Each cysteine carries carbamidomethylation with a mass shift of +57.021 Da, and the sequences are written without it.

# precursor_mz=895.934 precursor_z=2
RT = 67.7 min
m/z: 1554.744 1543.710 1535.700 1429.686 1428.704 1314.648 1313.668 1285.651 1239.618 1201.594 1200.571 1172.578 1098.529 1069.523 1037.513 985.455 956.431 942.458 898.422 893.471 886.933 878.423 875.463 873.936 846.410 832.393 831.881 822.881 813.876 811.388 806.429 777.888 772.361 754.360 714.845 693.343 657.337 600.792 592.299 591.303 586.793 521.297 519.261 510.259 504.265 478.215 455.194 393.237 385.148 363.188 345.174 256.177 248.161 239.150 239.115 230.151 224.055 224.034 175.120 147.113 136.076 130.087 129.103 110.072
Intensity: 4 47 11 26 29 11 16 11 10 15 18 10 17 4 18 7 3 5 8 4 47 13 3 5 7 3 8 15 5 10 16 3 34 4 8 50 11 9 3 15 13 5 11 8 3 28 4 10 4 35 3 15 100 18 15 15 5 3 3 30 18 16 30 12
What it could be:
1) VRHQGDLSSGYLDDTK, probability 99%
Modified residues: none
Molecular formula: C75H119N23O28
Calculated mass: 1789.8595 Da
Taxon: Homo sapiens
Measured neutral mass: 1789.853 Da
Residues the ladder does not order: G5-D6
Assigned peaks:
m/z 110.07: H immonium
m/z 129.10: y1-H2O
m/z 130.09: y1-NH3
m/z 136.08: Y immonium
m/z 147.11: y1
m/z 230.15: y2-H2O
m/z 239.15: b2-NH3
m/z 248.16: y2
m/z 256.18: b2
m/z 345.17: y3-H2O
m/z 363.19: y3
m/z 393.24: b3
m/z 478.22: y4
m/z 504.27: b4-NH3
m/z 510.26: b10-H2O(2+)
m/z 519.26: b10(2+)
m/z 521.30: b4
m/z 591.30: y5
m/z 600.79: b11(2+)
m/z 657.34: b12(2+)
m/z 693.34: b6
m/z 714.85: b13(2+)
m/z 754.36: y6
m/z 772.36: b14(2+)
m/z 806.43: b7
m/z 811.39: y7
m/z 813.88: b15-H2O(2+)
m/z 822.88: b15(2+)
m/z 846.41: y15(2+)
m/z 875.46: b8-H2O
m/z 886.93: precursor-H2O(2+)
m/z 893.47: b8
m/z 898.42: y8
m/z 985.46: y9
m/z 1037.51: b10
m/z 1098.53: y10
m/z 1172.58: a11
m/z 1200.57: b11
m/z 1313.67: b12
m/z 1428.70: b13
m/z 1535.70: y14
m/z 1543.71: b14

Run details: Organism: Homo sapiens. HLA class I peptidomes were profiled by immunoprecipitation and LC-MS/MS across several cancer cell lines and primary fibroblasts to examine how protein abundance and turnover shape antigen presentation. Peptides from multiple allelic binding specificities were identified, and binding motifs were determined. The sample: material: cells; extract: HLA class I bound peptides (immunoprecipitation); fraction: SCX fraction 3. For these spectra the fragmentation method was HCD.